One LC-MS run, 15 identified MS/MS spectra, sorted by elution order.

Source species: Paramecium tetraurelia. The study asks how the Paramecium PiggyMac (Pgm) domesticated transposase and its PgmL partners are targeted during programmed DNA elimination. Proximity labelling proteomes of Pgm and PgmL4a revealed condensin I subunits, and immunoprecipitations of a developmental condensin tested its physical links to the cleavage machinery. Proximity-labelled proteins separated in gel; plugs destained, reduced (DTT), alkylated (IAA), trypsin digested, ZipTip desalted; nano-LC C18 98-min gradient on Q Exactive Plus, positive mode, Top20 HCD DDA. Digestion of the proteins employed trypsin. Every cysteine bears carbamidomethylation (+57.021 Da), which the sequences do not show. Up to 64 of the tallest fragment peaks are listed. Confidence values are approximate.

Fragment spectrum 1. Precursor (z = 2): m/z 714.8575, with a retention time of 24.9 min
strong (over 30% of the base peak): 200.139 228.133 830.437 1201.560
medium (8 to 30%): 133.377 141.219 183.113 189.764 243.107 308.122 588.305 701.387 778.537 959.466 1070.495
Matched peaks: 588.31: y(5) | 701.39: y(6) +L | 830.44: y(7) +E | 959.47: y(8) +E | 1201.56: y(10) +NQ | 228.13: b(2) +NL | 1070.50: y(9)-NH3 | 200.14: a(2) | 243.11: int. NQ
Interpretation: NLNQEELNNNVK (0.90)
Elemental formula: C58H97N19O23
Observed mass: 1427.700 Da

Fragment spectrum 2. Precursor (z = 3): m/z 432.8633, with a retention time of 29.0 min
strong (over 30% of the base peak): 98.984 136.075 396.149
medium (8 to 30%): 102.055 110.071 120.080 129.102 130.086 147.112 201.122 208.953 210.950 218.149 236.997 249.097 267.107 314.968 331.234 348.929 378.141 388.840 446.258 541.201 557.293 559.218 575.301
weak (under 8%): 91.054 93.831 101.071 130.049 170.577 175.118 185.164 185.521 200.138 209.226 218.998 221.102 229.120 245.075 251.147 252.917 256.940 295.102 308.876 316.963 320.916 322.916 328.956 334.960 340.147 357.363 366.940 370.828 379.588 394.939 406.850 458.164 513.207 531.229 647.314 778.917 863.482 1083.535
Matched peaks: 147.11: y(1) +K | 218.15: y(2) +A | 331.23: y(3) +L | 446.26: y(4) +D | 575.30: y(5) +E | 267.11: b(2) +EH | 396.15: b(3) +E | 559.22: b(4) +Y | 129.10: y(1)-H2O | 130.09: y(1)-NH3 | 200.14: y(2)-H2O | 201.12: y(2)-NH3 | 557.29: y(5)-H2O | 249.10: b(2)-H2O | 378.14: b(3)-H2O | 541.20: b(4)-H2O | 102.06: a(1) | 229.12: int. DL | 245.08: int. ED | 110.07: imm. H | 136.08: imm. Y
Interpretation: EHEYYEDLAK (0.99)
Elemental formula: C58H81N13O21
Observed mass: 1295.568 Da

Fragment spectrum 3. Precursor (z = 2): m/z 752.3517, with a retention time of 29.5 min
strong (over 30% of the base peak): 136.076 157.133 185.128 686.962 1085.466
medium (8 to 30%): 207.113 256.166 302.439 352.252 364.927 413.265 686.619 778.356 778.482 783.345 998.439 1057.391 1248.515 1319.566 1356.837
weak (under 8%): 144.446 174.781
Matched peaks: 783.35: y(7) | 998.44: y(9) +SQ | 1085.47: y(10) +S | 1248.52: y(11) +Y | 1319.57: y(12) +A | 185.13: b(2) +AI | 256.17: b(3) +A | 778.36: b(8) | 157.13: a(2) | 136.08: imm. Y
Interpretation: AIAYSSQGDYTEAK (0.90)
Elemental formula: C65H98N16O25
Observed mass: 1502.689 Da

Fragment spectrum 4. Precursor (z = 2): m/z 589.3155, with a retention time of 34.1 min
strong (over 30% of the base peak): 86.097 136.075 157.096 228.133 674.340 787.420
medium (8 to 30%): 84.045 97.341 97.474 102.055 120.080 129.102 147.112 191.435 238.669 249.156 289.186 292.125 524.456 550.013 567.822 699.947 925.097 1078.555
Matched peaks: 147.11: y(1) +K | 289.19: y(3) +AA | 674.34: y(7) | 787.42: y(8) +I | 1078.56: y(11) +GAY | 157.10: b(2) +VG | 228.13: b(3) +A | 129.10: a(2) | 292.13: int. GAY | 86.10: imm. L/I | 136.08: imm. Y
Interpretation: VGAYIGNVDAAK (0.99)
Elemental formula: C52H84N14O17
Observed mass: 1176.616 Da

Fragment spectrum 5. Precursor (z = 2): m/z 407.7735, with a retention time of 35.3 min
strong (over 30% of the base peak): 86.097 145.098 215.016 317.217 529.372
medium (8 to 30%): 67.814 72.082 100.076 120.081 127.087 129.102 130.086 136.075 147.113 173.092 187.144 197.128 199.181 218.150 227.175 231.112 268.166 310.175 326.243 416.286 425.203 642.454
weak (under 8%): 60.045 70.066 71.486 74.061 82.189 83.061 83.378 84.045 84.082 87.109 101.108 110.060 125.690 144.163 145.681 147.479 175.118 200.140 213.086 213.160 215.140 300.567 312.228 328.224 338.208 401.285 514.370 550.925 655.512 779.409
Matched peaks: 147.11: y(1) +K | 218.15: y(2) +A | 317.22: y(3) +V | 416.29: y(4) +V | 529.37: y(5) +L | 642.45: y(6) +I | 173.09: b(2) +AT | 129.10: y(1)-H2O | 130.09: y(1)-NH3 | 200.14: y(2)-H2O | 268.17: b(3)-H2O | 145.10: a(2) | 187.14: int. TI-CO | 197.13: int. TI-H2O | 199.18: int. IL-CO | 213.16: int. LV | 215.14: int. TI | 227.18: int. IL | 312.23: int. LVV | 326.24: int. ILV | 328.22: int. TIL | 72.08: imm. V | 74.06: imm. T | 84.08: imm. K-NH3 | 86.10: imm. L/I | 101.11: imm. K
Interpretation: ATILVVAK (0.99)
Elemental formula: C38H71N9O10
Observed mass: 813.532 Da

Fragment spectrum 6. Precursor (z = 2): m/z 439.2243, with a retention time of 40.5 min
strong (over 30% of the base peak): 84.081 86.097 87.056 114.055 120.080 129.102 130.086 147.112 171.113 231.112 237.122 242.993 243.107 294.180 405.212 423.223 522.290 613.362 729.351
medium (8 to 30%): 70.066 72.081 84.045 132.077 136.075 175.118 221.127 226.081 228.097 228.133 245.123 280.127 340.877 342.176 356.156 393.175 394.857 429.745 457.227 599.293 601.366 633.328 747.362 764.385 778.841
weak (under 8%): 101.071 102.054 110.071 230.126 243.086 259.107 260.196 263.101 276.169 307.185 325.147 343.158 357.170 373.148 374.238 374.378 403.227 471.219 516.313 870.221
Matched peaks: 147.11: y(1) +K | 294.18: y(2) +F | 423.22: y(3) +E | 522.29: y(4) +V | 764.39: y(6) +NQ | 114.06: b(1) +[+42.0106]-A | 228.10: b(2) +N | 356.16: b(3) +Q | 129.10: y(1)-H2O | 130.09: y(1)-NH3 | 276.17: y(2)-H2O | 405.21: y(3)-H2O | 633.33: y(5)-NH3 | 747.36: y(6)-NH3 | 342.18: int. NQV | 471.22: int. NQVE | 72.08: imm. V | 84.05: imm. E-H2O | 84.08: imm. K-NH3 | 87.06: imm. N | 101.07: imm. Q | 102.05: imm. E | 120.08: imm. F
Interpretation: [+42.0106]-ANQVEFK (0.99)
Elemental formula: C39H60N10O13
Observed mass: 876.434 Da

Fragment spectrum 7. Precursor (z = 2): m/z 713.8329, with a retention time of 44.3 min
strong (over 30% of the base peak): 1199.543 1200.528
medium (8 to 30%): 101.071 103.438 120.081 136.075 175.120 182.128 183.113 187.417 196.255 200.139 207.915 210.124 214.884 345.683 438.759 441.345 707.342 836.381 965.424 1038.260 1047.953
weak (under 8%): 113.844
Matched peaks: 175.12: y(1) +R | 707.34: y(6) | 836.38: y(7) +E | 965.42: y(8) +E | 1199.54: y(10) +SF | 210.12: b(2)-H2O | 101.07: a(1) | 200.14: a(2) | 120.08: imm. F
Interpretation: QVSFEEGQEFAR (0.90)
Elemental formula: C62H91N17O22
Observed mass: 1425.651 Da

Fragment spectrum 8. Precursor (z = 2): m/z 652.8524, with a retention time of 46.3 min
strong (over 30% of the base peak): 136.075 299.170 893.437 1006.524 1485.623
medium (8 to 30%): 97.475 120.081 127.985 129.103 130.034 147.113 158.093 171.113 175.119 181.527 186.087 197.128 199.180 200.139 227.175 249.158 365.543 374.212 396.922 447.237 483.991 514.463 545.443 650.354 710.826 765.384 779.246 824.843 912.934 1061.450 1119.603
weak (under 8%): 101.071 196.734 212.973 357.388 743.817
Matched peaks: 175.12: y(1) +R | 650.35: y(5) | 765.38: y(6) +D | 893.44: y(7) +Q | 1006.52: y(8) +I | 1119.60: y(9) +L | 186.09: b(2) +NA | 299.17: b(3) +L | 158.09: a(2) | 199.18: int. LI-CO | 227.18: int. LI | 101.07: imm. Q | 136.08: imm. Y
Interpretation: NALIQDNVYVR (0.99)
Elemental formula: C57H93N17O18
Observed mass: 1303.690 Da

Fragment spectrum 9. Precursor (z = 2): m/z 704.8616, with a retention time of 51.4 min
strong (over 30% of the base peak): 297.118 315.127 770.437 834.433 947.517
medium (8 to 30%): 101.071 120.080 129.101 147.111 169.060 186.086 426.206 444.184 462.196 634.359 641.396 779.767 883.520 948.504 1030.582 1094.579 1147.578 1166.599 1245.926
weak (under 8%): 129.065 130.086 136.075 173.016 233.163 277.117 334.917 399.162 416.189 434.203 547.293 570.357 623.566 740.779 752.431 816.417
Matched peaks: 147.11: y(1) +K | 634.36: y(6) | 834.43: y(8) +EA | 947.52: y(9) +I | 1094.58: y(10) +F | 315.13: b(3) +EGQ | 462.20: b(4) +F | 129.10: y(1)-H2O | 130.09: y(1)-NH3 | 570.36: y(6)-CH4SO | 641.40: y(7)-CH4SO | 770.44: y(8)-CH4SO | 816.42: y(8)-H2O | 883.52: y(9)-CH4SO | 1030.58: y(10)-CH4SO | 169.06: b(2)-H2O | 297.12: b(3)-H2O | 444.18: b(4)-H2O | 434.20: a(4) | 129.07: int. AG | 186.09: int. GQ | 101.07: imm. Q | 120.08: imm. F
Interpretation: EGQFIEAGAM[+15.9949]IVK (0.90)
Elemental formula: C62H101N15O20S
Observed mass: 1407.709 Da

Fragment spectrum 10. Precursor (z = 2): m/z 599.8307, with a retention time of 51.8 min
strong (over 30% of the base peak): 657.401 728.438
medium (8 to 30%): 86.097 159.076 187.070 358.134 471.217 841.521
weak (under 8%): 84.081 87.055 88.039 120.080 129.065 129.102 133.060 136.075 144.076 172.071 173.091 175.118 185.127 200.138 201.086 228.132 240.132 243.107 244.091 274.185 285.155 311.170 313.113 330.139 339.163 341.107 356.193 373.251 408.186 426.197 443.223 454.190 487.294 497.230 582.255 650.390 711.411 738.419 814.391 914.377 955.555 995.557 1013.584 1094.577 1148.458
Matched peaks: 175.12: y(1) +R | 274.19: y(2) +V | 373.25: y(3) +V | 487.29: y(4) +N | 657.40: y(6) +GL | 728.44: y(7) +A | 841.52: y(8) +I | 955.56: y(9) +N | 187.07: b(2) +DA | 244.09: b(3) +G | 358.13: b(4) +N | 471.22: b(5) +I | 711.41: y(7)-NH3 | 995.56: y(10)-NH3 | 341.11: b(4)-NH3 | 454.19: b(5)-NH3 | 88.04: a(1) | 159.08: a(2) | 330.14: a(4) | 443.22: a(5) | 129.07: int. AG | 144.08: int. GN-CO | 172.07: int. GN | 185.13: int. IA | 200.14: int. NI-CO | 228.13: int. NI | 243.11: int. AGN | 285.16: int. GNI | 356.19: int. AGNI | 86.10: imm. L/I | 87.06: imm. N
Interpretation: DAGNIAGLNVVR (0.99)
Elemental formula: C50H87N17O17
Observed mass: 1197.647 Da

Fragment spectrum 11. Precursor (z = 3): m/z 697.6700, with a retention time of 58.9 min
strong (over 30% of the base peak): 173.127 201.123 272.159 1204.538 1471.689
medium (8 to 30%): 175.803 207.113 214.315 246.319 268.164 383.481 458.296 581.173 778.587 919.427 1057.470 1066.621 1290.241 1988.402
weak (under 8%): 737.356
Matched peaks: 1057.47: y(9) | 1204.54: y(10) +F | 201.12: b(2) +SL | 272.16: b(3) +A | 1471.69: b(15) | 173.13: a(2) | 268.16: int. PGI
Interpretation: SLAYGGAPGIFNDAHTEGWK (0.90)
Elemental formula: C95H135N25O29
Observed mass: 2089.988 Da

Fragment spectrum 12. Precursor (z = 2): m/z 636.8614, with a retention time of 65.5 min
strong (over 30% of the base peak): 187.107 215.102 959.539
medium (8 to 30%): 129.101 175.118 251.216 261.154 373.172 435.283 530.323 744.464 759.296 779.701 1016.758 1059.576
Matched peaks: 261.15: y(2) +NK | 530.32: y(5) +GLV | 744.46: y(7) +TI | 959.54: y(9) +SQ | 215.10: b(2) +DV | 129.10: y(1)-H2O | 187.11: a(2)
Interpretation: DVVSQTIGLVNK (0.90)
Elemental formula: C55H97N15O19
Observed mass: 1271.708 Da

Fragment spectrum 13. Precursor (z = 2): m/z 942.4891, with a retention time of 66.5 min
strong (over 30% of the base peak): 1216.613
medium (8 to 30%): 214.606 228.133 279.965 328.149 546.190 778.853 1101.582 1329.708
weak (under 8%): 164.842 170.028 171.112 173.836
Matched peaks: 1101.58: y(9) | 1216.61: y(10) +D | 1329.71: y(11) +I | 228.13: b(2) +IN | 328.15: int. PTE
Interpretation: INPTEIDTDQQDLLLR (0.90)
Elemental formula: C80H134N22O30
Observed mass: 1882.964 Da

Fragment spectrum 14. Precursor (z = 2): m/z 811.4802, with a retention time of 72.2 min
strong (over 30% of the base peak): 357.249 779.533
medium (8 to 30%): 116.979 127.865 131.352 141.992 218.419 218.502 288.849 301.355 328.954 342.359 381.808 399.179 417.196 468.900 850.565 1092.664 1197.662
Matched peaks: 357.25: y(3) +PLK | 779.53: y(7) | 850.57: y(8) +A | 1092.66: y(10) +NQ | 417.20: b(4) | 399.18: b(4)-H2O
Interpretation: ISTDLNQAPVILPLK (0.90)
Elemental formula: C74H128N18O22
Observed mass: 1620.946 Da

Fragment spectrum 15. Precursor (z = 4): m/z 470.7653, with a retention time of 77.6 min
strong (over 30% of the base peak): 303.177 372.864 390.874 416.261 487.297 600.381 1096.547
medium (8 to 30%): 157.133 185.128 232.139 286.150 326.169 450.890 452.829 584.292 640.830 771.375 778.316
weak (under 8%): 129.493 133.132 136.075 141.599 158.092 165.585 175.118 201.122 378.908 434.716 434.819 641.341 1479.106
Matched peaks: 175.12: y(1) +R | 232.14: y(2) +G | 303.18: y(3) +A | 416.26: y(4) +I | 487.30: y(5) +A | 600.38: y(6) +L | 771.38: b(6) | 434.72: b(7)++ +P | 1096.55: b(9) +ID | 640.83: b(11)++ +IA | 158.09: y(1)-NH3 | 286.15: y(3)-NH3 | 157.13: int. IA-CO | 185.13: int. IA | 326.17: int. PID | 136.08: imm. Y
Interpretation: LKDHYNPIDIALAIAGR (0.99)
Elemental formula: C85H138N24O24
Observed mass: 1879.032 Da